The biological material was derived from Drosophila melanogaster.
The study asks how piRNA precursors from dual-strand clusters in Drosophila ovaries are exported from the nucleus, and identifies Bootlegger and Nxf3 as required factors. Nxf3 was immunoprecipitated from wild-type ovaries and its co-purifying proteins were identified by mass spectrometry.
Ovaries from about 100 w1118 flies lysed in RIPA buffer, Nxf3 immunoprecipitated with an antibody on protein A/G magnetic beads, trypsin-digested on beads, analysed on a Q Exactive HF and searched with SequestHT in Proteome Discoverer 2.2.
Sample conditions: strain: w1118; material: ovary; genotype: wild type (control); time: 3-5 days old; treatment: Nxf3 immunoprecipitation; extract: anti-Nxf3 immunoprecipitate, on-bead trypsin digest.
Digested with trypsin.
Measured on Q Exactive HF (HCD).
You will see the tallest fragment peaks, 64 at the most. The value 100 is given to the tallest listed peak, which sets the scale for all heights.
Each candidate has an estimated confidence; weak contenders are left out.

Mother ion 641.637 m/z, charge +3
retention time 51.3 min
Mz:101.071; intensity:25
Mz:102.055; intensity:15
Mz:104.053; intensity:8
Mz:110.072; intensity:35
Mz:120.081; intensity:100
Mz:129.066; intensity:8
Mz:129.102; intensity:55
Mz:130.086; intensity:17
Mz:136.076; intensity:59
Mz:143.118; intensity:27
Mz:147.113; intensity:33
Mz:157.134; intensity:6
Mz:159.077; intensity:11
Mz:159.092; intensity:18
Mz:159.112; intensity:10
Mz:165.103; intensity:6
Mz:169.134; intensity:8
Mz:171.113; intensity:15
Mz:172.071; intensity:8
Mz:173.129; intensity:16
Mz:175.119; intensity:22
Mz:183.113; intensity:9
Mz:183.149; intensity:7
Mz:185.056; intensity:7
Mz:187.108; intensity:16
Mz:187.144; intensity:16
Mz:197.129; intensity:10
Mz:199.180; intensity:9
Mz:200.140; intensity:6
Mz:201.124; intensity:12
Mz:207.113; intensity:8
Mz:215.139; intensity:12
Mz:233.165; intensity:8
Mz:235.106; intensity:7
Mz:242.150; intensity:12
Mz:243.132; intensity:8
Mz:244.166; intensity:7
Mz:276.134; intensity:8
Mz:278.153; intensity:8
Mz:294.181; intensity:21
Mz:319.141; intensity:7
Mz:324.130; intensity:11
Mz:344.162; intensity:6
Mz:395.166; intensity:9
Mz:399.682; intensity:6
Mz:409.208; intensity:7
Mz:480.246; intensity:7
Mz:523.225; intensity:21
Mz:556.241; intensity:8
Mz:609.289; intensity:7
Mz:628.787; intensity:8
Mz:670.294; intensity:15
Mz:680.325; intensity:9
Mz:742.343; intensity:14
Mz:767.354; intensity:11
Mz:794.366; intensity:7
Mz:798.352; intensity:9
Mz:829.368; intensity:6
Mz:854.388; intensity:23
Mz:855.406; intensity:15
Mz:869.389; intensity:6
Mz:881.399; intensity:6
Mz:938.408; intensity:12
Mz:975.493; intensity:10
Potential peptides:
1. DAHAQFQASLSSAEADFK [0.99]
Modifications: none; Share of listed intensity explained: 50%; Backbone bonds with an ion: 14 of 17; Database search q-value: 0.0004; Protein's organism: Drosophila melanogaster; Neutral mass: 1921.889 Da
Fragment matches: 101.071 is immonium Q, 102.055 is immonium E, 110.072 is immonium H, 120.081 is immonium F, 129.102 is y1-H2O, 130.086 is y1-NH3, 147.113 is y1, 159.077 is a2, 294.181 is y2, 324.130 is b3, 395.166 is b4, 399.682 is b7²⁺, 409.208 is y3, 480.246 is y4, 523.225 is b5, 609.289 is y5, 670.294 is b6, 680.325 is y6, 767.354 is y7, 798.352 is b7, 854.388 is y8, 869.389 is b8, 938.408 is b9-H2O